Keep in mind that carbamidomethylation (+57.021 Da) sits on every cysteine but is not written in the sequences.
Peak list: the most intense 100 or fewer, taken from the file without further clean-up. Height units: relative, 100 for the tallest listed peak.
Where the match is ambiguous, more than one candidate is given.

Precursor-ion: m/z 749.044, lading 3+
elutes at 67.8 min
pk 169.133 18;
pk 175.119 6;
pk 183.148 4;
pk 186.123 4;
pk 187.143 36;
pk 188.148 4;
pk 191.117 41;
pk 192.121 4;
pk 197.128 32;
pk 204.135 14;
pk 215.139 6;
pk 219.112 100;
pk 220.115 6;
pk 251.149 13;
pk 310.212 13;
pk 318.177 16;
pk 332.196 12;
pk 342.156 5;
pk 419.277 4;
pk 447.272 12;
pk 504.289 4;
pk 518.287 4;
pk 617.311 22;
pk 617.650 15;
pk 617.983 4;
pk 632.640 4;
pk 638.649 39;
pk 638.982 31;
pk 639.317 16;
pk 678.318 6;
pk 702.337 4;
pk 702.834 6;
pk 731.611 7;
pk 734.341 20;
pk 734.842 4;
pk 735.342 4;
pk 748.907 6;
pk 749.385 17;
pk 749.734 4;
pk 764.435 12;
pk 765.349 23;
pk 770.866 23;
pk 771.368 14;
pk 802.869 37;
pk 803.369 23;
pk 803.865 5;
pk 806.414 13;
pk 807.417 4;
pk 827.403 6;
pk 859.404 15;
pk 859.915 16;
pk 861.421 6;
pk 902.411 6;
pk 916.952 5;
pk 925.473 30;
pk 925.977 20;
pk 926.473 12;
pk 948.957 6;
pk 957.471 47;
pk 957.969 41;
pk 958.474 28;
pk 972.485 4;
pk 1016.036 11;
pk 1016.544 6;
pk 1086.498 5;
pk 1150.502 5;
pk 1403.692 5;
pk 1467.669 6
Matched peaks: 204.135: y2 +GK, 318.177: y3 +N, 518.287: y5 +SI, 678.318: y6 +C, 765.349: y7 +S, 902.411: y8 +H, 1150.502: y10 +TM(ox), 1467.669: y13 +GFI, 734.341: y13^2, 802.869: y14^2 +H, 859.404: y15^2 +L, 957.471: y17^2 +PV, 638.649: y17^3, 219.112: b2 +FA, 332.196: b3 +L, 186.123: y2-H2O, 1086.498: y10-CH4SO, 702.337: y13-CH4SO^2, 770.866: y14-CH4SO^2, 925.473: y17-CH4SO^2, 948.957: y17-NH3^2, 191.117: a2, 169.133: internal PV-CO, 187.143: internal IT-CO, 197.128: internal PV, 215.139: internal IT, 251.149: internal LH, 310.212: internal LPV, 342.156: internal HGF, 447.272: internal PVLH, 504.289: internal PVLHG, 188.148: internal IT-CO 13C, 192.121: a2 13C, 220.115: b2 13C, 638.982: y17^3 13C, 639.317: y17^3 13C2, 702.834: y13-CH4SO^2 13C, 734.842: y13^2 13C, 735.342: y13^2 13C2, 771.368: y14-CH4SO^2 13C, 803.369: y14^2 13C, 803.865: y14^2 13C2, 925.977: y17-CH4SO^2 13C, 926.473: y17-CH4SO^2 13C2, 957.969: y17^2 13C, 958.474: y17^2 13C2
Assignment: FALPVLHGFITM(ox)HSCSINGK [firm]
Modified residues: oxidation on M12
Chemical formula: C101H157N27O27S2
Bonds covered: 12 of 19
Protein's organism: Mus musculus
Order not shown by the fragments: F1-A2, P4-V5, G8-I10, T11-M12, S16-I17, G19-K20

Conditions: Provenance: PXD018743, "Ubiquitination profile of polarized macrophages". Origin (species): Mus musculus. Urea lysis, DTT reduction, iodoacetamide alkylation, trypsin digestion, C18 desalting, K-ε-GG antibody enrichment (PTMScan); nanoLC on 30 cm C18 column, Q Exactive Plus data-dependent top 10, positive mode. Sample conditions: material: macrophages; treatment: interleukin-4; extract: K-ε-GG ubiquitin remnant peptide enrichment. Peptides were generated by digestion with trypsin. Precursors were fragmented using HCD.